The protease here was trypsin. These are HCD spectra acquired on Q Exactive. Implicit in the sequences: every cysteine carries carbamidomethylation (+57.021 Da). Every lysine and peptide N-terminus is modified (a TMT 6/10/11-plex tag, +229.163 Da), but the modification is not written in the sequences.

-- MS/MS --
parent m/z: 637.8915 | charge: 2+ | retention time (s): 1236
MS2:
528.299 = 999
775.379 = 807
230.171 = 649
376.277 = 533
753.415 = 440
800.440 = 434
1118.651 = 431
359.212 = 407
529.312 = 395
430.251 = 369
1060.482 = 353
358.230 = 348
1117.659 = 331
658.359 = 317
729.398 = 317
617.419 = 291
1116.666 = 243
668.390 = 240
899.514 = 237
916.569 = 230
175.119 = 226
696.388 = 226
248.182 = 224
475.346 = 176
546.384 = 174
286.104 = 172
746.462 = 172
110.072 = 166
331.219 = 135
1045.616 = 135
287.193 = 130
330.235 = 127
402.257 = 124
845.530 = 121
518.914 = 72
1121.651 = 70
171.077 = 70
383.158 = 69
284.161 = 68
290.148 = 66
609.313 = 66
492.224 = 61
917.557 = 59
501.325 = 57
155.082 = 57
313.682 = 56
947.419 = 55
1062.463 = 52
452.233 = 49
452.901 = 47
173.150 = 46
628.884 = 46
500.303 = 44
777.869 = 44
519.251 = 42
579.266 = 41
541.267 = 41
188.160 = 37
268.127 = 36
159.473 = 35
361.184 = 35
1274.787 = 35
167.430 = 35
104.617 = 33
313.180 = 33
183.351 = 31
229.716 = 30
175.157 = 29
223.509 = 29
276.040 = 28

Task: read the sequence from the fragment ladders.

For precursor m/z 637.8915 and charge 2+: neutral mass 1273.768 Da.

In the y series, reading runs from the C-terminus and begins at water plus a proton (19.018):
y1 376.277: +357.259 = K(+229.16)
y2 475.346: +99.069 = V
y3 546.384: +71.038 = A
y4 617.419: +71.035 = A
y5 746.462: +129.043 = E
y6 845.530: +99.068 = V
y7 916.569: +71.039 = A
Intact peptide (MH+) less the final y ion: 358.21 = E with the terminal +229.16

b series | from N-terminus | start H+ (1.007):
b1 359.212: +358.205 = E with the terminal +229.16
b2 430.251: +71.039 = A
b3 529.312: +99.061 = V
b4 658.359: +129.047 = E
b5 729.398: +71.039 = A
b6 800.440: +71.042 = A
b7 899.514: +99.074 = V
End of the b ladder to MH+ - H2O: 357.25 = K(+229.16)

The peptide EAVEAAVK is the match, with a theoretical mass of 1273.765 Da.

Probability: 99%
Assigned peaks: 230.171 = tag ion | 331.219 = a(1) | 359.212 = b(1) | 376.277 = y(1) | 402.257 = a(2) | 430.251 = b(2) | 475.346 = y(2) | 501.325 = a(3) | 529.312 = b(3) | 546.384 = y(3) | 617.419 = y(4) | 628.884 = p-18^2 | 658.359 = b(4) | 729.398 = b(5) | 746.462 = y(5) | 800.440 = b(6) | 845.530 = y(6) | 899.514 = b(7) | 916.569 = y(7)